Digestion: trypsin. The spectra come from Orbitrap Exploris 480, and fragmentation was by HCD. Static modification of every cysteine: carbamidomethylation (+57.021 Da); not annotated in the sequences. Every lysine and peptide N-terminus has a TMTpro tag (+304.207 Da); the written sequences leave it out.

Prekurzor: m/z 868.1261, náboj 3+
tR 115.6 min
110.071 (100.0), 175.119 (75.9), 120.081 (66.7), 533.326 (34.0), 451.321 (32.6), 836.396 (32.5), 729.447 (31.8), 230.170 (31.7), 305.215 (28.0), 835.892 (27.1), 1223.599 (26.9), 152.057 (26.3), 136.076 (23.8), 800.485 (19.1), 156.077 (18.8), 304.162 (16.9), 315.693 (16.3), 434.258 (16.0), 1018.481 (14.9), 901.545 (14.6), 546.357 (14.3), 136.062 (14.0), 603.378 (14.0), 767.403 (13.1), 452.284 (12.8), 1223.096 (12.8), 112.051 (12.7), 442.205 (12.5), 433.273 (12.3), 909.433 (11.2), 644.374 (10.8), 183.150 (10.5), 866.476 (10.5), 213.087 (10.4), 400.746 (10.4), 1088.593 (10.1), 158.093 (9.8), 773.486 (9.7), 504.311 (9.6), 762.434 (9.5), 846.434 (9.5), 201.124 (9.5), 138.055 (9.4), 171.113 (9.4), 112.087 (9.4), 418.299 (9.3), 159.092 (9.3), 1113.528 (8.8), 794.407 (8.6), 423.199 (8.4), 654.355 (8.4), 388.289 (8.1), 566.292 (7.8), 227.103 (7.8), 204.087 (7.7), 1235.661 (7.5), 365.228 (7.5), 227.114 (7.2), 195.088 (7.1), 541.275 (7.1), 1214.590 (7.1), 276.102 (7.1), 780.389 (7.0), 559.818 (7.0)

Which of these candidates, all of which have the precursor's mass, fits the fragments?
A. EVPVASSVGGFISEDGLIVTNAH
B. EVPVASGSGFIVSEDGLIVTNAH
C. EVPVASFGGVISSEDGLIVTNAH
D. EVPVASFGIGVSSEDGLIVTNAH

B
Matched b and y ions per candidate: 9 for A, 11 for B, 9 for C and 9 for D.

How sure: near certain, 99%
Identified fragments: 110.071 = imm(H), 120.081 = imm(F), 156.077 = y1, 227.114 = y2, 305.215 = intact tag, 434.258 = b1, 442.205 = y4, 533.326 = b2, 541.275 = y5, 654.355 = y6, 729.447 = b4, 800.485 = b5, 1088.593 = b9, 1235.661 = b10